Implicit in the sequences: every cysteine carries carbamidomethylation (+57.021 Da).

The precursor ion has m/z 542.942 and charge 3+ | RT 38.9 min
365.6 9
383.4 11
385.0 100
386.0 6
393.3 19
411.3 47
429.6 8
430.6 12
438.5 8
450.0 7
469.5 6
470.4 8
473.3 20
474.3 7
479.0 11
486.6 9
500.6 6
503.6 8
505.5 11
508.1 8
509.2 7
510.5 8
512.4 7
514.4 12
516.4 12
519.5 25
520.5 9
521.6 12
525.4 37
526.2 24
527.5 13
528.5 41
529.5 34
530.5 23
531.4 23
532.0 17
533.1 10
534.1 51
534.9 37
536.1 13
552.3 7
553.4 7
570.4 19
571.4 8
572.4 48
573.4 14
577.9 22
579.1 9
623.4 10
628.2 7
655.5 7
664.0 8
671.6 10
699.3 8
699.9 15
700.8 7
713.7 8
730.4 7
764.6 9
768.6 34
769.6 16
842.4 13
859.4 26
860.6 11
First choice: ELNNVCEPVVTQPK (high, 99%)
Formula: C69H115N19O24S; Intensity explained: 38%; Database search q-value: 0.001; Protein: Heat shock protein 105 kDa (Hsph1, Q61699); Location: 792-805; Taxon: Mus musculus; Precursor neutral mass: 1625.804 Da
Annotated peaks:
385.0 → y7^2
473.3 → y4
474.3 → y4 iso1
479.0 → b8^2
528.5 → b9^2
552.3 → b5-18
570.4 → b5
571.4 → b5 iso1
572.4 → y5
573.4 → y5 iso1
577.9 → b10^2
671.6 → y6
730.4 → b6
768.6 → y7
769.6 → y7 iso1
859.4 → b7
860.6 → b7 iso1

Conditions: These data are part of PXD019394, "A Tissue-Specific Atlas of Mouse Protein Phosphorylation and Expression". Sample organism: Mus musculus. The sample: run type: fraction series; material: brain; extract: whole proteome, in-gel tryptic digest; fraction: 5. Digestion enzyme: trypsin. Instrument: LTQ Orbitrap; fragmentation: CID. Fragment masses are of low resolution, good to about 0.5 m/z.